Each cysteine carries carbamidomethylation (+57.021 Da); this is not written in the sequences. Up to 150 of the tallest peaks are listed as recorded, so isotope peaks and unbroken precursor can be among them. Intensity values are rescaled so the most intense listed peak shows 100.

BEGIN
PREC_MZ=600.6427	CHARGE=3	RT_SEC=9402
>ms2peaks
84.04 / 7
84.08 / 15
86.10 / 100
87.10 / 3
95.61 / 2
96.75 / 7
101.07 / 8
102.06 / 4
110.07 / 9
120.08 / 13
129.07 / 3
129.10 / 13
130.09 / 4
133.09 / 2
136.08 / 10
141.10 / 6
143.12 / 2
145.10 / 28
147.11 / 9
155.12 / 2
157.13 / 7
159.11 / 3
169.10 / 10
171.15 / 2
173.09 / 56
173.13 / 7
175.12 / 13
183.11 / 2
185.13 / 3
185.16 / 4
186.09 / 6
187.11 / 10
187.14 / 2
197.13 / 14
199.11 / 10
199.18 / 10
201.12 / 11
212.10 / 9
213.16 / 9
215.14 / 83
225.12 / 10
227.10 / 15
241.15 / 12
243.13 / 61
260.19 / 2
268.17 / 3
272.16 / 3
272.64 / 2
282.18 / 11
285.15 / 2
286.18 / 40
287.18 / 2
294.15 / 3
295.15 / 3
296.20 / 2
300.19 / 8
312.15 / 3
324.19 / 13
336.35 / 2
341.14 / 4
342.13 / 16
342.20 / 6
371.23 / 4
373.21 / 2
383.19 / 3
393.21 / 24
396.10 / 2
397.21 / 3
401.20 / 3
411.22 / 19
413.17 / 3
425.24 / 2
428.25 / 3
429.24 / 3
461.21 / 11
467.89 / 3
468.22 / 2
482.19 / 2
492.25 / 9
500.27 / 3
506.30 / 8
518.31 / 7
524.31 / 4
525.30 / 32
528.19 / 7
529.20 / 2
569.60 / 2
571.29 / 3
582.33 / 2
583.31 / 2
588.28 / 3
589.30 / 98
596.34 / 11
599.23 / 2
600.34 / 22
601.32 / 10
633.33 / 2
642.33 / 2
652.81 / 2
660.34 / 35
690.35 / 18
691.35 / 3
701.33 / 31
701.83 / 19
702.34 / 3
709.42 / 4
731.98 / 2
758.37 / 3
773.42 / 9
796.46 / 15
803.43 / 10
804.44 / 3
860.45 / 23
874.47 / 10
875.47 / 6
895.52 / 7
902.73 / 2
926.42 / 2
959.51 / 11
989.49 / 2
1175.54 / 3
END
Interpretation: TALLPEDADALGDTNKR
Estimated confidence: 0.99
Could also be: n/a
Elemental formula: C75H126N22O29 | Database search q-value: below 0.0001 | Neutral mass: 1798.906 Da | Stretches of unproven order: T1-A2, D7-A8, T14-K16
Ion assignments:
* 84.04 = imm. E-18
* 84.08 = imm. K-17
* 86.10 = imm. L/I
* 87.10 = imm. L/I+i
* 102.06 = imm. E
* 145.10 = a2
* 173.09 = b2
* 175.12 = y1
* 268.17 = b3-18
* 286.18 = b3
* 287.18 = b3+i
* 342.13 = int(PED)
* 393.21 = y7-18^2
* 413.17 = int(PEDA)
* 518.31 = y4
* 528.19 = int(PEDAD)
* 588.28 = y11^2
* 599.23 = int(PEDADA)
* 633.33 = y5
* 652.81 = y12^2
* 690.35 = y6
* 691.35 = y6+i
* 701.33 = y13^2
* 701.83 = y13^2+i
* 702.34 = y13^2+2i
* 803.43 = y7
* 804.44 = y7+i
* 874.47 = y8
* 875.47 = y8+i
* 989.49 = y9
Probably co-isolated: EIVSLAPPTM[+15.9949]K, charge 2, m/z 601.33; its peaks: y1 147.11, b2 243.13, y2 294.15, b3 342.20, b4 429.24, y4 492.25, y5 589.30, y6 660.34, y7 773.42, y8 860.45

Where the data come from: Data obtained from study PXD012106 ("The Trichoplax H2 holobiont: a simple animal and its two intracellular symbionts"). The sample analysed here came from Trichoplax sp. H2. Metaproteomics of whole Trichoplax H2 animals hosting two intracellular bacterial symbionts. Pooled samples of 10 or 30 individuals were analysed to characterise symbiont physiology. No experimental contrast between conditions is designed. Experimental condition: material: whole animals. Cleavage enzyme: trypsin. The spectra come from Q Exactive, and fragmentation was by HCD.